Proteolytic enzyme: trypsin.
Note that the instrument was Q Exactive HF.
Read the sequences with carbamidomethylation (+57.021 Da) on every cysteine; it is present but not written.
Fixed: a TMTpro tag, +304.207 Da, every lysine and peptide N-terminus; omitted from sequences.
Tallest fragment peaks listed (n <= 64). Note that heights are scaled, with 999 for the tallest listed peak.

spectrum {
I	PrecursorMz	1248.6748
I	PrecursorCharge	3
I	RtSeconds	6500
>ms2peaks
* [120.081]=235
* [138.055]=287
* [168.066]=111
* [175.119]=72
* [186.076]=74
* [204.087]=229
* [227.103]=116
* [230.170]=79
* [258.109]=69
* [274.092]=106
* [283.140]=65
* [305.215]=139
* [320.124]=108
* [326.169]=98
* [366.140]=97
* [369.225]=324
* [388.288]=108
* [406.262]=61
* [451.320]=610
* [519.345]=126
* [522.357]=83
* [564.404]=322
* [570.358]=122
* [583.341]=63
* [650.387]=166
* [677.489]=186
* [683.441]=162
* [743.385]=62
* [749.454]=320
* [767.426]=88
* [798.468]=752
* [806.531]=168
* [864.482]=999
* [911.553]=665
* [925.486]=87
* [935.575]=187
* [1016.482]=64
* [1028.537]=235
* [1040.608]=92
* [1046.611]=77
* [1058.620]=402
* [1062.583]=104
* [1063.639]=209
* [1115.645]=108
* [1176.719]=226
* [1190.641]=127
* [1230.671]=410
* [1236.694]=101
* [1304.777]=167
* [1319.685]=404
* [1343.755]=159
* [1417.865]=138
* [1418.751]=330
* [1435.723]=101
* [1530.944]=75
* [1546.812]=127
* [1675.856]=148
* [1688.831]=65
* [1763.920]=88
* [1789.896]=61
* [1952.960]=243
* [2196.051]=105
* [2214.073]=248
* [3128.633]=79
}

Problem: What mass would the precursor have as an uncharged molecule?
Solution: Take the m/z, subtract 1.00728, multiply what remains by 3, and you get 3743.003 Da.

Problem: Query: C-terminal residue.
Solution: It is lysine (K).

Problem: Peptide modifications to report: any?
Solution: Negative.

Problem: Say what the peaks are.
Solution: 451.320: y1, 564.404: y2, 677.489: y3, 806.531: y4, 935.575: y5, 1063.639: y6, 1176.719: y7, 1304.777: y8, 1417.865: y9, 1530.944: y10, 406.262: b1, 519.345: b2, 650.387: b3, 749.454: b4, 864.482: b5, 1062.583: b7, 1190.641: b8, 1319.685: b9, 1418.751: b10, 1546.812: b11, 1675.856: b12, 1789.896: b13, 1952.960: b14, 2214.073: b16, 1046.611: y6-NH3, 2196.051: b16-H2O, 258.109: internal QE, 120.081: imm. F, 305.215: tag ion

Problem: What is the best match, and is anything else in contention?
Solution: TLMVDPTQEVQENYNFLLQLQEELLK (prob. 99%)